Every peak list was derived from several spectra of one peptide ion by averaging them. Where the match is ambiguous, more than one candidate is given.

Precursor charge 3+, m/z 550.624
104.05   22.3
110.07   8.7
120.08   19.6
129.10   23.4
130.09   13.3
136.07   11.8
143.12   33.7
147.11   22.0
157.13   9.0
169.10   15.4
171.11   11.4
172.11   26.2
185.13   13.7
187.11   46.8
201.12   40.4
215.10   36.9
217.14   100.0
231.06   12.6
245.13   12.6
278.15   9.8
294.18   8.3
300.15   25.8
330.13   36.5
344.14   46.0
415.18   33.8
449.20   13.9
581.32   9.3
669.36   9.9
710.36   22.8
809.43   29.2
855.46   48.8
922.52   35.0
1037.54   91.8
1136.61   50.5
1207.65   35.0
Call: VDDLAVDLVERFMK
Assignment confidence: 99%
Mods: none
Explained intensity: 70%
Order not fixed by the main ion series: V1-D2, R11-F12
Assignments:
104.05   22.3 imm. M
110.07   8.7 none
120.08   19.6 imm. F
129.10   23.4 y1-H2O
130.09   13.3 y1-NH3
136.07   11.8 none
143.12   33.7 int(AV-CO)
147.11   22.0 y1
157.13   9.0 int(LA-CO)
169.10   15.4 none
171.11   11.4 int(AV)
172.11   26.2 none
185.13   13.7 int(LA)
187.11   46.8 a2
201.12   40.4 none
215.10   36.9 b2
217.14   100.0 none
231.06   12.6 int(DD)
245.13   12.6 none
278.15   9.8 y2
294.18   8.3 none
300.15   25.8 int(DLA)
330.13   36.5 b3
344.14   46.0 int(DDL)
415.18   33.8 int(DDLA)
449.20   13.9 none
581.32   9.3 y4
669.36   9.9 none
710.36   22.8 y5
809.43   29.2 y6
855.46   48.8 none
922.52   35.0 y7
1037.54   91.8 y8
1136.61   50.5 y9
1207.65   35.0 y10

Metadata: Material from Escherichia coli was analysed. Fragmentation type: HCD.